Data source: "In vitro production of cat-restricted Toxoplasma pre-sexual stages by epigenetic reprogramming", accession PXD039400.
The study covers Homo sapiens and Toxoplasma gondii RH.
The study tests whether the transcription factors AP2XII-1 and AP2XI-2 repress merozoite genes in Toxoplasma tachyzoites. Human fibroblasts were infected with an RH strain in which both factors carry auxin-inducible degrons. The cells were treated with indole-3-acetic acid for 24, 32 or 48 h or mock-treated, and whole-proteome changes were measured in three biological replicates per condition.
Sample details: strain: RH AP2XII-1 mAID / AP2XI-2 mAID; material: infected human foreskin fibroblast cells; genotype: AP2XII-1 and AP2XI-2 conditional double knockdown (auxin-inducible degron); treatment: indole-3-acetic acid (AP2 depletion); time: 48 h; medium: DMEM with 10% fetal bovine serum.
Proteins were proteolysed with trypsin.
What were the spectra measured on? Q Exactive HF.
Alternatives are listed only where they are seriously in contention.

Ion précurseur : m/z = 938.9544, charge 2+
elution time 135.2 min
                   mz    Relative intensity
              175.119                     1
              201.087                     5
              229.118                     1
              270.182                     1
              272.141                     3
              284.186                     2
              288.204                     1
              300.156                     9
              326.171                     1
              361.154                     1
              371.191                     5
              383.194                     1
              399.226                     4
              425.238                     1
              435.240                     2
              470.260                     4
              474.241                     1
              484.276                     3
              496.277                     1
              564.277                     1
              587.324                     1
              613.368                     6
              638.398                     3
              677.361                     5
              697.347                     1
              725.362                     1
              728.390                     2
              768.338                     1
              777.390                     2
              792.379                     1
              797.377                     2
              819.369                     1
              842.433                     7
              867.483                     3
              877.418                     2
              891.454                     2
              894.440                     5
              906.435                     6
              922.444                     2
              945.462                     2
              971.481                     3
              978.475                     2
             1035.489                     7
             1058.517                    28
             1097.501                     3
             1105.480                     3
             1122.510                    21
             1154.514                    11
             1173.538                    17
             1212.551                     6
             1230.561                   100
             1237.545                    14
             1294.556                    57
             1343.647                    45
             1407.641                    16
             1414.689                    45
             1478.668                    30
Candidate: AEVVALGDSENDLEM[Oxidation]LR
Est. probability: 99%
Formula: C77H129N21O31S
Calculated mass: 1875.8884 Da
Precursor error: +3.1 ppm
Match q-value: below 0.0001
Protein match: Cof family hydrolase subfamily protein (BN1205_103640, A0A125YMN2)
Species: Toxoplasma gondii
Order taken from the database: A1-E2
Fragment assignments:
m/z 175.119: y1
m/z 201.087: b2
m/z 270.182: int. VVA
m/z 288.204: y2
m/z 300.156: b3
m/z 399.226: b4
m/z 435.240: y3
m/z 470.260: b5
m/z 564.277: y4
m/z 613.368: y5-CH4SO
m/z 677.361: y5
m/z 728.390: y6-CH4SO
m/z 792.379: y6
m/z 842.433: b9
m/z 894.440: y16-H2O^2+
m/z 906.435: y7
m/z 971.481: b10
m/z 1035.489: y8
m/z 1058.517: y9-CH4SO
m/z 1105.480: y9-NH3
m/z 1122.510: y9
m/z 1173.538: y10-CH4SO
m/z 1230.561: y11-CH4SO
m/z 1237.545: y10
m/z 1294.556: y11
m/z 1343.647: y12-CH4SO
m/z 1407.641: y12
m/z 1414.689: y13-CH4SO
m/z 1478.668: y13